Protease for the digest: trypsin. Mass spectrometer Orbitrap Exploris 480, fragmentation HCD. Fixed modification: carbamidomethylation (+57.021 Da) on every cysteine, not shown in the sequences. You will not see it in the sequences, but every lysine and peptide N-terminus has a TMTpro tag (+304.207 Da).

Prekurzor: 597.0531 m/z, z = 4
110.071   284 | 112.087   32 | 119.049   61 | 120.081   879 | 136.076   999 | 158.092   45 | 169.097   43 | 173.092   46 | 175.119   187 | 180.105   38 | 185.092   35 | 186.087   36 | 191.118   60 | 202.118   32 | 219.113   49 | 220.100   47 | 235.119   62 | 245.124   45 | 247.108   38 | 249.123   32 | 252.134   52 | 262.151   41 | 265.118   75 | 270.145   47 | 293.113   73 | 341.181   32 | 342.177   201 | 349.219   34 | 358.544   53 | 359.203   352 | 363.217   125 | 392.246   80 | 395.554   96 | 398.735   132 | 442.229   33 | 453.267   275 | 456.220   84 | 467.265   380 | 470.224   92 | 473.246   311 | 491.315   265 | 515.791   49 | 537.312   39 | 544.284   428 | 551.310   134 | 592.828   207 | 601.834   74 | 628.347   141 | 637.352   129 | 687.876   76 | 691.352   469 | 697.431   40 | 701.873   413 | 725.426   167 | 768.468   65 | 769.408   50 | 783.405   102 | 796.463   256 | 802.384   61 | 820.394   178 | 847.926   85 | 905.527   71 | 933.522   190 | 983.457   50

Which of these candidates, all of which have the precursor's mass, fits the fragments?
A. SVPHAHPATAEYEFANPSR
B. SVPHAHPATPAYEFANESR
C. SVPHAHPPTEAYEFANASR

Option A.

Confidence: 99%
Fragment assignments:
Imm-Y	136.076
Imm-F	120.081
y6	691.352
y5	544.284
b11 2+	701.873
b6 2+	467.265
y3	359.203
y4	473.246
Imm-H	110.071
b2	491.315
b5	796.463
b9-H2O 2+	592.828
y3-NH3	342.177
b6	933.522
y1	175.119
y7	820.394
b4	725.426
b10-H2O 2+	628.347
b8 2+	551.310
b5 2+	398.735
b10 2+	637.352
b4 2+	363.217
b12 2+	783.405
int. PATAE	470.224
b13 2+	847.926
y4-NH3	456.220
b1	392.246
int. EY-CO	265.118
b9 2+	601.834
int. EY	293.113
a6	905.527
a5	768.468
int. PH	235.119
y7-H2O	802.384
int. FA-CO	191.118
int. PAT-H2O	252.134
y8	983.457
b7 2+	515.791
int. FA	219.113
int. PAT	270.145
int. AT	173.092
y1-NH3	158.092
y2-NH3	245.124
int. PA	169.097
y2	262.151
a4	697.431
y3 2+	180.105
int. AN	186.087
int. PS	185.092
int. PATA	341.181
Imm-R-NH3	112.087